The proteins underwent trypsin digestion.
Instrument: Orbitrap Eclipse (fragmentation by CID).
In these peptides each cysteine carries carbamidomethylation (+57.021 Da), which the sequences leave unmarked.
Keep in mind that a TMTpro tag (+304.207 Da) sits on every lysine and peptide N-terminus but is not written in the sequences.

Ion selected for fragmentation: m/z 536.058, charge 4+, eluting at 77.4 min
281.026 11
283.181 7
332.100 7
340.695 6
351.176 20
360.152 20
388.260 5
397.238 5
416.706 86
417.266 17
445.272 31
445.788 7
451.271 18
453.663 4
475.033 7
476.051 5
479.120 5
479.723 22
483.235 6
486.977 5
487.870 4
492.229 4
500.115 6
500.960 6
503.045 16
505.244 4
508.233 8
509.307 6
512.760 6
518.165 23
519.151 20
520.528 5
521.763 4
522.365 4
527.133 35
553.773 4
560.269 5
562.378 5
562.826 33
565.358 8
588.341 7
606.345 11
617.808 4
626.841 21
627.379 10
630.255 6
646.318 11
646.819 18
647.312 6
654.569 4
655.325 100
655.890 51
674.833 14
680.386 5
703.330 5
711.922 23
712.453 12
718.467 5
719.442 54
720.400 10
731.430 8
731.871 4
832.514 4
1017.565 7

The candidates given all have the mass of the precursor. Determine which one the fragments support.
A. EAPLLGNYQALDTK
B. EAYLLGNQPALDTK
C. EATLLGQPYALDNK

Answer: C (EATLLGQPYALDNK).

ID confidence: firm
What each peak is: 283.181: y2++, 340.695: y3++, 397.238: y4++, 560.269: PYALD internal, 562.826: y7++, 565.358: y2, 588.341: b3-H2O, 606.345: b3, 626.841: y8++, 646.819: y9-NH3++, 647.312: y9-NH3++ 13C, 680.386: y3, 711.922: y10++, 719.442: b4, 832.514: b5, 1017.565: b7